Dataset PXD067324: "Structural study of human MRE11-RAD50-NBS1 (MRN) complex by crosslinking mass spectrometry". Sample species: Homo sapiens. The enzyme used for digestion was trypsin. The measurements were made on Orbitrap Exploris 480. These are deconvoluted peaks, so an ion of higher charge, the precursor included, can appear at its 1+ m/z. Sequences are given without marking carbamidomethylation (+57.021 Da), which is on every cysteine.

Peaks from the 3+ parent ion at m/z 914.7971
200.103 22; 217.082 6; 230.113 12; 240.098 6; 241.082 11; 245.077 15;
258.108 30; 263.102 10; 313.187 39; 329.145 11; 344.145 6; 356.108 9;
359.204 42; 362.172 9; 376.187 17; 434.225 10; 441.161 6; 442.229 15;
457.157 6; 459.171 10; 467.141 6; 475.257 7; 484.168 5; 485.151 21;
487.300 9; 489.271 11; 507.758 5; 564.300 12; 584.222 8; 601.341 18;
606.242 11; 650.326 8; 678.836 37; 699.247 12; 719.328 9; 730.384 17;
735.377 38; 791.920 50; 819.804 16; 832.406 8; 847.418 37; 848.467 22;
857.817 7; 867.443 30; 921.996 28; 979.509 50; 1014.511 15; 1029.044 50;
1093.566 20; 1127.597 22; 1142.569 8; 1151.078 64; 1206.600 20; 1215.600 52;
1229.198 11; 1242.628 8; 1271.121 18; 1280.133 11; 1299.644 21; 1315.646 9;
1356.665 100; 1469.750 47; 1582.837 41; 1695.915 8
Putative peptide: LAQEN[Deamidated]EVDFILLGGDLFHENKPSR
Probability: 99%
Monoisotopic mass: 2741.3661 Da | Precursor error: +1.2 ppm | Share of listed intensity explained: 85% | Backbone bonds with an ion: 19 of 23 | Protein: Double-strand break repair protein MRE11 (MRE11, P49959) | Residues: 46-69 | Residues whose order the peaks leave open: L1-Q3, P22-R24
Peak identities:
ion	m/z
y3+	359.204
y4+	487.300
y5+	601.341
y6+	730.384
y7+	867.443
y7++	434.225
y8+	1014.511
y8++	507.758
y9+	1127.597
y9++	564.300
y10+	1242.628
y11+	1299.644
y11++	650.326
y12+	1356.665
y12++	678.836
y13+	1469.750
y13++	735.377
y14+	1582.837
y14++	791.920
y15+	1695.915
y15++	848.467
y16++	921.996
y17++	979.509
y18++	1029.044
y19++	1093.566
y20++	1151.078
y21++	1215.600
b3+	313.187
b4+	442.229
y20-NH3++	1142.569
y21-H2O++	1206.600
y22-NH3++	1271.121
int AQ	200.103
int EN[Deamidated]-CO	217.082
int QE-CO	230.113
int QE-H2O	240.098
int EN[Deamidated]	245.077
int QE	258.108
int DF	263.102
int AQE	329.145
int N[Deamidated]EV	344.145
int VDF	362.172
int DFI	376.187
int N[Deamidated]EVD	459.171
int VDFI	475.257
int DFIL	489.271